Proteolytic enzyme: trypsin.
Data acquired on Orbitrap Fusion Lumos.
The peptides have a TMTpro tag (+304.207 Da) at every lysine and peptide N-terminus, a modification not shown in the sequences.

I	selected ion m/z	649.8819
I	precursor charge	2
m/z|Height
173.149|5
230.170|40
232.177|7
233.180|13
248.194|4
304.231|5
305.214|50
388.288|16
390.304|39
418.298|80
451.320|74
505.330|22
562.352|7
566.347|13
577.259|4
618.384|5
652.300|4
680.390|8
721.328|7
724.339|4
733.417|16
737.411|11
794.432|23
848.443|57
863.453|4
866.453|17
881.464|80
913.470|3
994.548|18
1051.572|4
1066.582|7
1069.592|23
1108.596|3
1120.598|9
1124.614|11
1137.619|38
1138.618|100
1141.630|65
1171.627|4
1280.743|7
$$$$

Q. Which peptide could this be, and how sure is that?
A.
  ISGGNDK, 99%

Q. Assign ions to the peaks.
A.
- 418.298: b1
- 881.464: y6
- 451.320: y1
- 848.443: b6
- 305.214: intact tag
- 390.304: a1
- 794.432: y5
- 505.330: b2
- 733.417: b5
- 566.347: y2
- 737.411: y4
- 680.390: y3
- 562.352: b3
- 863.453: y6-H2O

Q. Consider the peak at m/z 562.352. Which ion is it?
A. At m/z 562.352: b3, corresponding to the first 3 residues (ISG), charge 1+.

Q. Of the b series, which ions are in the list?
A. b1, b2, b3, b5 and b6.

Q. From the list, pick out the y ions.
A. y1, y2, y3, y4, y5 and y6.